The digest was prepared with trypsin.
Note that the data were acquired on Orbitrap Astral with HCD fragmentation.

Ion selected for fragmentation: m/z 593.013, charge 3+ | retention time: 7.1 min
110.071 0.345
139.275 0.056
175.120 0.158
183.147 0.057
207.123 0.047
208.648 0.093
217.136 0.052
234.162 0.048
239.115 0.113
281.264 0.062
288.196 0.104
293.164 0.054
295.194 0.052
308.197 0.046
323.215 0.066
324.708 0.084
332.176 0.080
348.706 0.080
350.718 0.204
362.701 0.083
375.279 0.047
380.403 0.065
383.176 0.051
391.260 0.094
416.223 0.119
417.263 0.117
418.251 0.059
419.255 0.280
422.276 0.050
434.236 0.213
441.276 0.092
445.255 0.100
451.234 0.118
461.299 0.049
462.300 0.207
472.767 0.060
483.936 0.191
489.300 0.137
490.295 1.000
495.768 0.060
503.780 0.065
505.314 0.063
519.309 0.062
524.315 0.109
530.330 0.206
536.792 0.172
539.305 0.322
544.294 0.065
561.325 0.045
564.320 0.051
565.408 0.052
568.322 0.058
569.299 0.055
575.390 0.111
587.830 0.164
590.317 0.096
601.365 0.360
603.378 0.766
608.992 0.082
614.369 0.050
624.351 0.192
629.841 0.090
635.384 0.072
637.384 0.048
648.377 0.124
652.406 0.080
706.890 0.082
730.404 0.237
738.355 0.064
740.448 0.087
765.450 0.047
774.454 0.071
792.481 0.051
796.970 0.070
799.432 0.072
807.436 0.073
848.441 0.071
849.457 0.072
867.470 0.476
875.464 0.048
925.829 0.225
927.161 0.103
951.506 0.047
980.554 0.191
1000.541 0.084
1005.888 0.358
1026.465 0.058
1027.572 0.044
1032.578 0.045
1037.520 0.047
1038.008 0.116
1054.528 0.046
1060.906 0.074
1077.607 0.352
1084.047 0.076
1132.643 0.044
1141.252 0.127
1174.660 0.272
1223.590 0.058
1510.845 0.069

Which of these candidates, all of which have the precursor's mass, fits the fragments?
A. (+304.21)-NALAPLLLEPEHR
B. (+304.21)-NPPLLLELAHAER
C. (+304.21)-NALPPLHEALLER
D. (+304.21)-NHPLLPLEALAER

Which one? C, (+304.21)-NALPPLHEALLER.

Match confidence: 99%
Annotation:
* 110.07 = imm. H
* 175.12 = y(1)
* 308.20 = internal LPP
* 391.26 = a(1)
* 419.26 = b(1)
* 434.24 = y(7)^2
* 445.26 = internal PPLH
* 462.30 = a(2)
* 490.30 = b(2)
* 524.32 = b(7)^2
* 530.33 = y(4)
* 539.31 = y(9)^2
* 575.39 = a(3)
* 587.83 = y(10)^2
* 601.37 = y(5)
* 603.38 = b(3)
* 624.35 = b(9)^2
* 730.40 = y(6)
* 849.46 = y(7)-H2O
* 867.47 = y(7)
* 980.55 = y(8)
* 1077.61 = y(9)
* 1174.66 = y(10)